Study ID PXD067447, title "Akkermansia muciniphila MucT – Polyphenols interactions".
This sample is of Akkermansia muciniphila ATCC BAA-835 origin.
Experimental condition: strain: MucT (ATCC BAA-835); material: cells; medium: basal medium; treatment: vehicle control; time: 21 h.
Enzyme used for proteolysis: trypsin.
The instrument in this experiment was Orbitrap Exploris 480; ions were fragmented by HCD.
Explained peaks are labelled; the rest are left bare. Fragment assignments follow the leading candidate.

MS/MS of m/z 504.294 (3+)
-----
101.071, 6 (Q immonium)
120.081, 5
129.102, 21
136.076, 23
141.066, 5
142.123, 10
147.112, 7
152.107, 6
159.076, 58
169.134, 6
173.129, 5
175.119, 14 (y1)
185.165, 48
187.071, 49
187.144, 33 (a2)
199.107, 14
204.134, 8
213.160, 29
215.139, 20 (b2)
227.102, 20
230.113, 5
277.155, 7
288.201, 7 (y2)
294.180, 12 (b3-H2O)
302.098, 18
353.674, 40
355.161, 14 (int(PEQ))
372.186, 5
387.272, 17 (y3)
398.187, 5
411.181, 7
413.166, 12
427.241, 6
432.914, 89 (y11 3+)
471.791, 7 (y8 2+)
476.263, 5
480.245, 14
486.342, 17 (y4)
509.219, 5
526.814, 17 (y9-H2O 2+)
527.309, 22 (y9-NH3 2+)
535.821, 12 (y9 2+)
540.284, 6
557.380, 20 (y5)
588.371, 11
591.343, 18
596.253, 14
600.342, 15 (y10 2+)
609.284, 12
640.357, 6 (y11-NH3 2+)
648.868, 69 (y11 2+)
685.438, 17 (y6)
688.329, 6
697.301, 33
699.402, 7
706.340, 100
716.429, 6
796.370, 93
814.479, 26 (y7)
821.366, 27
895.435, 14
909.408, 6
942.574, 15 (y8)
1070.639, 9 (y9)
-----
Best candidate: LTPEQKEQAVVIR, near certain
Mods: none; Chemical formula: C66H115N19O21; Explained intensity: 37%; Bond coverage: 11 of 12; Protein's organism: Akkermansia muciniphila; Neutral mass: 1509.860 Da
Further peaks fit a co-eluting peptide: DADPEGEFK/2 at m/z 504.22, with y1 147.112, b2 187.071, b3 302.098, y4 480.245, y5 609.284, y6 706.340, y7 821.366